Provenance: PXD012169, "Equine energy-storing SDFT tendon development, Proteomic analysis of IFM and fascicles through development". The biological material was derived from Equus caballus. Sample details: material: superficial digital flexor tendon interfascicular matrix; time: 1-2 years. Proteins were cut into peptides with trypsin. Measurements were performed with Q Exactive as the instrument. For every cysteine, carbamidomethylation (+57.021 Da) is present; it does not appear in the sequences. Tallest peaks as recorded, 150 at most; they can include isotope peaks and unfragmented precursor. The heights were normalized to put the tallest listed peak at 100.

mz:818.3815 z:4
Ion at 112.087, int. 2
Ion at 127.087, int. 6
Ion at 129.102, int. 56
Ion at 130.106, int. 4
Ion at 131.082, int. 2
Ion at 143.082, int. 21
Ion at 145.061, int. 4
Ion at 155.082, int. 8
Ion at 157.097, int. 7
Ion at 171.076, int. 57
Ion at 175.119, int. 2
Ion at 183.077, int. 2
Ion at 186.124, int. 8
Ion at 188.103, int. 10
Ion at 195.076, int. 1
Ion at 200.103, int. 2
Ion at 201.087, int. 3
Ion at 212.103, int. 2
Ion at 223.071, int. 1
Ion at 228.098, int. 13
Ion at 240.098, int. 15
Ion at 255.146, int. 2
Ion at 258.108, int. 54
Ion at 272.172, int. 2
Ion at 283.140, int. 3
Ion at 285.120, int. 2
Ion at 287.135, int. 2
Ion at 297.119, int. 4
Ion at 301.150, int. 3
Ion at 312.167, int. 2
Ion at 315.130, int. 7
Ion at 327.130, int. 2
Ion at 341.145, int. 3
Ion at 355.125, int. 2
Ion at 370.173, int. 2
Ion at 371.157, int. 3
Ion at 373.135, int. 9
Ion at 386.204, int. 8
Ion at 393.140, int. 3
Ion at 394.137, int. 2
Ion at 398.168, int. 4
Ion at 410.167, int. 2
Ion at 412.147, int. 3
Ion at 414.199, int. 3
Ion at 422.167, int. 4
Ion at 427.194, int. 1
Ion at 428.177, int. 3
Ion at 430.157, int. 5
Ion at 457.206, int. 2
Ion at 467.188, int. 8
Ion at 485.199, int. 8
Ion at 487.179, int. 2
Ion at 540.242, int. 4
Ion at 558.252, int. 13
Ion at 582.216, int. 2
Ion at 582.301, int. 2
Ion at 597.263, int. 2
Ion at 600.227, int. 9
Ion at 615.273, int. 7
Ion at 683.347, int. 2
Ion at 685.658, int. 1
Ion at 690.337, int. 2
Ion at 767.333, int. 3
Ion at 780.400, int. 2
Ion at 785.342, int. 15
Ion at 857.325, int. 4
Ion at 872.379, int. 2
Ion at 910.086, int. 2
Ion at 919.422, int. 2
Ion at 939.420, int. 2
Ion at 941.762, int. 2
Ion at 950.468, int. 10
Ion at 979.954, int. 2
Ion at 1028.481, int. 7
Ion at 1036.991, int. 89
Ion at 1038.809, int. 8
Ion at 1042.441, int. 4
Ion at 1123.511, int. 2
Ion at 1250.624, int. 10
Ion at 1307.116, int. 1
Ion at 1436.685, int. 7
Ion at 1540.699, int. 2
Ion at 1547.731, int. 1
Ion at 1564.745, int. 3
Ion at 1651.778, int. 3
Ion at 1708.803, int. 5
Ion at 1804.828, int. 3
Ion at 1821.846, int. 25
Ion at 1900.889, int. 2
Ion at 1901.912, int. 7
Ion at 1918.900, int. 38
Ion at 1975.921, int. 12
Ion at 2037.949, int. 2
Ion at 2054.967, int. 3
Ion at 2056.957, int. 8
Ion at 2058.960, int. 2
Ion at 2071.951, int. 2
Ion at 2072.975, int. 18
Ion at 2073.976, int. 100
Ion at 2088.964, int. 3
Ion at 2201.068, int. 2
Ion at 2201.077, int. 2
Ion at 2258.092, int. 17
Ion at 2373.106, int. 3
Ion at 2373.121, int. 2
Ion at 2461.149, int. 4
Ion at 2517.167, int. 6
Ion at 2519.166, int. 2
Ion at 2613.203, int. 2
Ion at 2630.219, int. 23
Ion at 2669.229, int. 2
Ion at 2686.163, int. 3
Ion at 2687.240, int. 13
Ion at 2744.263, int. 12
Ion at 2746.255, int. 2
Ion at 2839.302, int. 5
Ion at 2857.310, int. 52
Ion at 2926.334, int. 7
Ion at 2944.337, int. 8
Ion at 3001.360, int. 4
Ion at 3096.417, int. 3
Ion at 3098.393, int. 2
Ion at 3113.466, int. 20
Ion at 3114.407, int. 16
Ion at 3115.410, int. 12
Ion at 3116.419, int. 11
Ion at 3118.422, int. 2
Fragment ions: 175.119 = y1 +R, 272.172 = y2 +P, 683.347 = y7, 780.400 = y8 +P, 950.468 = y10 +P[Oxidation]G, 582.301 = y12^2 +GR, 1250.624 = y13 +S, 690.337 = y14^2 +E, 1436.685 = y15 +G, 1564.745 = y16 +Q, 1651.778 = y17 +S, 1708.803 = y18 +G, 1821.846 = y19 +P[Oxidation], 1918.900 = y20 +P, 1975.921 = y21 +G, 2072.975 = y22 +P, 1036.991 = y22^2, 2201.068 = y23 +K, 2258.092 = y24 +G, 2373.121 = y25 +D, 2517.167 = y27 +GS, 2630.219 = y28 +P[Oxidation], 2687.240 = y29 +G, 2744.263 = y30 +G, 2857.310 = y31 +P[Oxidation], 2944.337 = y32 +S, 3001.360 = y33 +G, 3114.407 = y34 +P[Oxidation], 1038.809 = y34^3, 157.097 = b2 +GV, 414.199 = b5 +P[Oxidation]GS, 255.146 = y2-NH3, 312.167 = y3-NH3, 200.103 = y4-NH3^2, 1547.731 = y16-NH3, 1804.828 = y19-NH3, 1900.889 = y20-H2O, 979.954 = y21-NH3^2, 2054.967 = y22-H2O, 1028.481 = y22-NH3^2, 2613.203 = y28-NH3, 2669.229 = y29-H2O, 2839.302 = y31-H2O, 2926.334 = y32-H2O, 129.102 = a2, 386.204 = a5, 127.087 = internal PG-CO, 143.082 = internal P[Oxidation]G-CO, 145.061 = internal GS, 155.082 = internal PG, 171.076 = internal P[Oxidation]G, 183.077 = internal SP[Oxidation]-H2O, 186.124 = internal GK, 201.087 = internal SP[Oxidation], 228.098 = internal P[Oxidation]GG, 240.098 = internal P[Oxidation]GS-H2O, 258.108 = internal P[Oxidation]GS, 285.120 = internal GGP[Oxidation]G, 297.119 = internal QGE-H2O, 301.150 = internal DGK, 315.130 = internal QGE, 341.145 = internal P[Oxidation]GGP[Oxidation], 371.157 = internal P[Oxidation]GSP[Oxidation], 373.135 = internal P[Oxidation]GSD, 398.168 = internal P[Oxidation]GGP[Oxidation]G, 428.177 = internal P[Oxidation]GSP[Oxidation]G, 430.157 = internal P[Oxidation]GSDG, 485.199 = internal P[Oxidation]GSP[Oxidation]GG, 540.242 = internal PP[Oxidation]GSQG, 558.252 = internal P[Oxidation]GSDGK, 112.087 = imm(R-NH3), 130.106 = a2 13C, 3115.410 = y34 13C, 3116.419 = y34 13C2
Rank 1: GVP[Oxidation]GSP[Oxidation]GGP[Oxidation]GSDGKPGPP[Oxidation]GSQGESGRP[Oxidation]GPP[Oxidation]GPSGPR
Match confidence: 60%
Also possible: other (confidence 40%)
Measured neutral mass: 3269.497 Da